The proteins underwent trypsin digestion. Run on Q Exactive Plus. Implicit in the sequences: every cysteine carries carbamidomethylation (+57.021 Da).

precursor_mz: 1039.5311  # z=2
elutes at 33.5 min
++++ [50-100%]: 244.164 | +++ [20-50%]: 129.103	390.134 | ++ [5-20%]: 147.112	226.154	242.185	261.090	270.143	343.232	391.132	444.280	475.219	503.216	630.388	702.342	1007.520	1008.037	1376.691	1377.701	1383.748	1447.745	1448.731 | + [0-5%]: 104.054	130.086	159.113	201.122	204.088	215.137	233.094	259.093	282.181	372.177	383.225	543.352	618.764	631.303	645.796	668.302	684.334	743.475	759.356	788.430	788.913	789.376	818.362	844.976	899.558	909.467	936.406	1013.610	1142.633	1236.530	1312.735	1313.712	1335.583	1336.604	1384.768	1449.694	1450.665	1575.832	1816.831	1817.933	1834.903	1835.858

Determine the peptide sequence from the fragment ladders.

In neutral form, the 2+ precursor at m/z 1039.5311 has a mass of 2077.048 Da.

y ions in order from the C-terminus, measured from water plus a proton (19.018):
y1 147.112: +128.094 = K
y2 244.164: +97.052 = P
y3 343.232: +99.068 = V
y4 444.280: +101.048 = T
y5 543.352: +99.072 = V
y6 630.388: +87.036 = S
y7 743.475: +113.087 = L/I
y(n) 899.558: +156.083 = a gap that fits R, or G + V (order open)
y(n) 1013.610: +114.052 = N
y(n) 1142.633: +129.023 = E
y(n) 1376.691: +234.058 = a gap that fits M(+15.99) + S (order open)
y(n) 1447.745: +71.054 = A
y(n) 1575.832: +128.087 = K
Mass difference, last y ion to MH+: 502.22 = residues left unassigned

b series | from N-terminus | start H+ (1.007):
b2 261.090: +260.083 = a gap that fits E + M (order open)
b3 390.134: +129.044 = E
b4 503.216: +113.082 = L/I
b5 631.303: +128.087 = K
b6 702.342: +71.039 = A
b7 789.376: +87.034 = S
b8 936.406: +147.030 = M(+15.99)
b(n) 1236.530: +300.124 = a gap that fits H + Y, or N + W (order open)
b(n) 1335.583: +99.053 = V
b(n) 1834.903: +499.320 = residues left unassigned
Delta (MH+ - H2O - last b): 225.14 = a gap that fits K + P (order open)

Given the precursor mass, the b ion at 1236.530 and the y ion at 899.558 break bonds that are 57.03 apart: G

Partial sequence: [260.083 Da]ELKASM[+15.9949]ENGVLSVTVPK. I and L are not distinguished.

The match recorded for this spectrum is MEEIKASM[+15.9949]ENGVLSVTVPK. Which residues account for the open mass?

ME weighs 260.083, for the gap of 260.083.
Its calculated mass is 2077.044 Da, and the precursor gives 2077.048.

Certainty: 99%
Peak identities:
104.054,immonium M
129.103,y1-18
130.086,y1-17
147.112,y1
201.122,internal LS
226.154,y2-18
233.094,a2
242.185,internal IK
244.164,y2
259.093,internal EE
261.090,b2
343.232,y3
372.177,internal EEI
390.134,b3
444.280,y4
475.219,a4
503.216,b4
543.352,y5
618.764,b11^2
630.388,y6
631.303,b5
668.302,b12^2
684.334,b6-18
702.342,b6
743.475,y7
759.356,b14-18^2
788.430,y15^2
789.376,b7
844.976,y16^2
899.558,y9
936.406,b8
1013.610,y10
1142.633,y11
1236.530,b11
1335.583,b12
1376.691,y13
1377.701,y13 M+1
1383.748,y14-64
1447.745,y14
1575.832,y15
1817.933,y17
1834.903,b17